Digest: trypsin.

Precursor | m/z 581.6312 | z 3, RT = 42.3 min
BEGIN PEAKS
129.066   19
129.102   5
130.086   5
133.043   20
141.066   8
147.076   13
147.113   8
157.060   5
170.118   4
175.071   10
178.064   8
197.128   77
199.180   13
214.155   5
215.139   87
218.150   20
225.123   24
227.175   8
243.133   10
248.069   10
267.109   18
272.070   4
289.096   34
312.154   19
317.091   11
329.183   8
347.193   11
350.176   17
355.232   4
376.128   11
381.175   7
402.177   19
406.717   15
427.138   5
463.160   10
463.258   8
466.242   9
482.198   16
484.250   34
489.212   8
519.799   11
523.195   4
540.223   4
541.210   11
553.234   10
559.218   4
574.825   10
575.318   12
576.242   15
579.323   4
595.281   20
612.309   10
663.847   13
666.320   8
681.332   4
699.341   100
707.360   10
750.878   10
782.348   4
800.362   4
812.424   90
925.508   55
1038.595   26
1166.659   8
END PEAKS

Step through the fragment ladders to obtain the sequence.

Precursor (3+) at m/z 581.6312: neutral mass 1741.872 Da.

y series from the C-terminal end, starting value H2O + H+ (19.018):
y1 147.113: +128.095 = K
y2 218.150: +71.037 = A
y3 347.193: +129.043 = E
y4 484.250: +137.057 = H
y5 612.309: +128.059 = Q
y6 699.341: +87.032 = S
y7 812.424: +113.083 = L/I
y8 925.508: +113.084 = L/I
y9 1038.595: +113.087 = L/I
y10 1166.659: +128.064 = Q
Step from the last y ion to MH+: 576.22 = an unread stretch

These steps get as far as (576.22 Da)QLLLSQHEAK, leaving the gaps open. L stands for leucine or isoleucine, which have the same mass.

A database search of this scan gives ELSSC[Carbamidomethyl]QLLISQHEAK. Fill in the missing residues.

ELSSC[Carbamidomethyl] weighs 576.221, for the gap of 576.22.
Whole peptide: calculated 1741.867 Da, measured 1741.872.

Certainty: secure, 99%
Annotated peaks:
147.113  y1
218.150  y2
347.193  y3
484.250  y4
612.309  y5
699.341  y6
350.176  y6²⁺
812.424  y7
406.717  y7²⁺
925.508  y8
463.258  y8²⁺
1038.595  y9
519.799  y9²⁺
1166.659  y10
663.847  y11²⁺
707.360  y12²⁺
750.878  y13²⁺
243.133  b2
129.102  y1-H2O
130.086  y1-NH3
329.183  y3-H2O
466.242  y4-H2O
595.281  y5-NH3
681.332  y6-H2O
574.825  y10-H2O²⁺
575.318  y10-NH3²⁺
225.123  b2-H2O
312.154  b3-H2O
559.218  b5-H2O
800.362  b7-H2O
215.139  a2
147.076  internal SS-CO
157.060  internal SS-H2O
175.071  internal SS
199.180  internal LL-CO
227.175  internal LL
248.069  internal SC[Carbamidomethyl]
267.109  internal HE
289.096  internal C[Carbamidomethyl]Q
355.232  internal QLL
376.128  internal SC[Carbamidomethyl]Q
402.177  internal C[Carbamidomethyl]QL
463.160  internal SSC[Carbamidomethyl]Q
482.198  internal SQHE
489.212  internal SC[Carbamidomethyl]QL
133.043  imm(C(cam))